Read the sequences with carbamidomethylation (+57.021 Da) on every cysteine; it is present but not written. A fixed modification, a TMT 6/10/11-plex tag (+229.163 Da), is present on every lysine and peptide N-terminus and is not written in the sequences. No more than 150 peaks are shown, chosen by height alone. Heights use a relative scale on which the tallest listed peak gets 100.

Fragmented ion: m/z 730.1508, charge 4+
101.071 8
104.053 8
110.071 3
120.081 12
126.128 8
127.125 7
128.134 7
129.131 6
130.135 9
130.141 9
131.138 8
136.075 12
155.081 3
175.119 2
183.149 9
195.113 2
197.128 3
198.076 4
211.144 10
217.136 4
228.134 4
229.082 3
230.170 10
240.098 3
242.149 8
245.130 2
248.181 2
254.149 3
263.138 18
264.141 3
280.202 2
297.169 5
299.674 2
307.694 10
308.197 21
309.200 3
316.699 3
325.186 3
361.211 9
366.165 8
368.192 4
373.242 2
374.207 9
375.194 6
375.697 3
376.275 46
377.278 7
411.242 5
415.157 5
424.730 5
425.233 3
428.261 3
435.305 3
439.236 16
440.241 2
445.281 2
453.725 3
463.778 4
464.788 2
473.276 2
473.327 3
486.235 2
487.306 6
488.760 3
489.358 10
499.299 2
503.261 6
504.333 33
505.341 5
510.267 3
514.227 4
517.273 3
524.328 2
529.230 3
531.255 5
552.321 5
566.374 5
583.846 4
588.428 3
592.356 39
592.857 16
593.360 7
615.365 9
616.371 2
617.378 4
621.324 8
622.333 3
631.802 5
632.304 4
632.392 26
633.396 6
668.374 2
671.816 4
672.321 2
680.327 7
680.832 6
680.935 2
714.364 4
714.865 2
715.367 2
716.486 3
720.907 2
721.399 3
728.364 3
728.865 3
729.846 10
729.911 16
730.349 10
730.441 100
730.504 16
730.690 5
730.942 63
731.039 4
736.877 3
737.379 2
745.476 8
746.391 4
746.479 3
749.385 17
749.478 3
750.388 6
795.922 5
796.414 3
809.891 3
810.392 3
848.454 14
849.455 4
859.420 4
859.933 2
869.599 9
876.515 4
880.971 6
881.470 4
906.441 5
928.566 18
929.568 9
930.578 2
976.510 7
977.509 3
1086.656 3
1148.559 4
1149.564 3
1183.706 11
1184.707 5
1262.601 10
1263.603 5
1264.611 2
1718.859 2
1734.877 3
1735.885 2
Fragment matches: y1 (376.275), y2 (504.333), y3 (632.392), y3 2+ (316.699), y4 (745.476), y4 2+ (373.242), y5 (876.515), y7 (1086.656), y8 (1183.706), y8 2+ (592.356), b1 (361.211), b3 (621.324), b4 (749.385), b5 (848.454), b6 (976.510), b8 (1148.559), b9 (1262.601), b13 (1734.877), y2-NH3 (487.306), y3-NH3 (615.365), y8-NH3 2+ (583.846), internal PL-CO (183.149), internal PP (195.113), internal VP (197.128), internal PL (211.144), internal LM-CO (217.136), internal QV (228.134), internal IQ (242.149), internal LM (245.130), internal YV (263.138), internal PPL (308.197), internal NPL (325.186), internal PLY (374.207), internal QGDN (415.157), internal PPLM (439.236), internal PLYV (473.276), internal PPLMI (552.321), Imm-Q (101.071), Imm-M (104.053), Imm-Y (136.075), whole tag (230.170), reporter (126.128), reporter (127.125), reporter (128.134), reporter (129.131), reporter (130.135), reporter (130.141), reporter (131.138), internal YV M+1 (264.141), internal PPL M+1 (309.200), y1 M+1 (377.278), internal PPLM M+1 (440.241), y2 M+1 (505.341), y8 2+ M+1 (592.857), y8 2+ M+2 (593.360), y3-NH3 M+1 (616.371), b3 M+1 (622.333), y3 M+1 (633.396), y4 M+1 (746.479), b4 M+1 (750.388), b5 M+1 (849.455), b6 M+1 (977.509), b8 M+1 (1149.564), y8 M+1 (1184.707), b9 M+1 (1263.603), b9 M+2 (1264.611), b13 M+1 (1735.885)
Putative peptide: MPYQVQGDNPLYVPPLMIQQK
Match probability: 0.99
Also possible: nothing close
Modifications: only the fixed ones | Molecular formula: C128[13C]8H215N29[15N]2O35S2 | Theoretical neutral mass: 2916.5647 Da | Precursor mass error: +3.2 ppm | Explained intensity: 52% | Bond coverage: 14 of 20 | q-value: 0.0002 | Neutral mass: 2916.574 Da | Stretches of unproven order: P2-Y3, G7-D8, P10-V13, P15-L16

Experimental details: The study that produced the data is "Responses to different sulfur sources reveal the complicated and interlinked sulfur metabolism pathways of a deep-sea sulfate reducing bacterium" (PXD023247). The sample under study is from Oceanidesulfovibrio marinus. Sample conditions: run type: fraction series; strain: CS1; material: cells. The enzyme used for digestion was trypsin. The fragmentation method was HCD, and the measurements were made on Q Exactive Plus.